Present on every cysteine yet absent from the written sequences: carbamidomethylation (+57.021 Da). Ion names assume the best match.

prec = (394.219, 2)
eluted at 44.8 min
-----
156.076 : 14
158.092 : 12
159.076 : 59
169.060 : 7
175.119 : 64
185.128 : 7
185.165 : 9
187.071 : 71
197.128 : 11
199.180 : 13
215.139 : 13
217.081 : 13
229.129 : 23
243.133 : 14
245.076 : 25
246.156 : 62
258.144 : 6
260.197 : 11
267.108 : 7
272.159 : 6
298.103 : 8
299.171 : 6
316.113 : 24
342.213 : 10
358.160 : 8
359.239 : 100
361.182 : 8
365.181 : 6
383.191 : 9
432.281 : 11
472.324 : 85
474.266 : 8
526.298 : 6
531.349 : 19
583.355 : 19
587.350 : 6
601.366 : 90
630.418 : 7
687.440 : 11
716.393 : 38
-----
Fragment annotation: 175.119 y1 +R; 246.156 y2 +A; 359.239 y3 +I; 472.324 y4 +L; 601.366 y5 +E; 716.393 y6 +D; 187.071 b2 +AD; 316.113 b3 +E; 158.092 y1-NH3; 229.129 y2-NH3; 342.213 y3-NH3; 583.355 y5-H2O; 169.060 b2-H2O; 298.103 b3-H2O; 159.076 a2; 185.128 int. IA; 215.139 int. EL-CO; 217.081 int. DE-CO; 243.133 int. EL; 245.076 int. DE; 358.160 int. DEL
Peptide: ADELIAR
ID confidence: very high
Mods: none
Intensity explained: 81%
Backbone bonds with an ion: 6 of 6
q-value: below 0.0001
Protein match: Ferric iron ABC transporter, periplasmic ferric iron-binding protein (SPO3287, Q5LNC5)
Location: 70-76
Protein's organism: Ruegeria pomeroyi
Observed mass: 786.423 Da
Residues the ladder does not order: none

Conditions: The study's record names Alteromonas macleodii and Ruegeria pomeroyi DSS-3. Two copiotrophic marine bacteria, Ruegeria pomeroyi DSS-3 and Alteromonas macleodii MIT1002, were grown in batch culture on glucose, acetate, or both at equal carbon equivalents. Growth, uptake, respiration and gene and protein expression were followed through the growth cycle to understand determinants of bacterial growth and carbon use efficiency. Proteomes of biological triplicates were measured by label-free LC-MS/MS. Conditions of this sample: strain: DSS-3; material: cells; medium: acetate. Digest: trypsin. The instrument was Orbitrap Fusion.